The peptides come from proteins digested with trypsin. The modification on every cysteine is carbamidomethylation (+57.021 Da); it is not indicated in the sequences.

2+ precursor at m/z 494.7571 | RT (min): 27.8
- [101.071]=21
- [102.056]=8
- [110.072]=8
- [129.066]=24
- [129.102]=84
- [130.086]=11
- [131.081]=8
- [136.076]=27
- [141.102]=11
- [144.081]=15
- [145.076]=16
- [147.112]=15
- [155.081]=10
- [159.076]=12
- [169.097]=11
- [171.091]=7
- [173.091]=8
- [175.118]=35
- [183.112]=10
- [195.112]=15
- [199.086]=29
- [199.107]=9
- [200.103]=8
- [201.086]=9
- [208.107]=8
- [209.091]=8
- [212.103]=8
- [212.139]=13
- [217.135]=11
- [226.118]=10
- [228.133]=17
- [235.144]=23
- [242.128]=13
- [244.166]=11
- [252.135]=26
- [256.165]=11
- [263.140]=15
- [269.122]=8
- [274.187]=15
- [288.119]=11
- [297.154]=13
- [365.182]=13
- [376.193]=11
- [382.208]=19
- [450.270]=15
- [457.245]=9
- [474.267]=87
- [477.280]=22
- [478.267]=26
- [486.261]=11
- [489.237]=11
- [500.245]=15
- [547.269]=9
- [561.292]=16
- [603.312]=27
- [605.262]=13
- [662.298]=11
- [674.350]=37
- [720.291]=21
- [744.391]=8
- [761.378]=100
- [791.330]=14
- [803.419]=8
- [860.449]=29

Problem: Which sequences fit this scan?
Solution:
1. AGVSAEPTTR: 99%

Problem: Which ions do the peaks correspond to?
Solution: 101.071 a2; 102.056 Imm-E; 129.066 b2; 175.118 y1; 228.133 b3; 288.119 internal SAE; 297.154 b4-H2O; 457.245 y4-NH3; 474.267 y4; 603.312 y5; 674.350 y6; 761.378 y7; 860.449 y8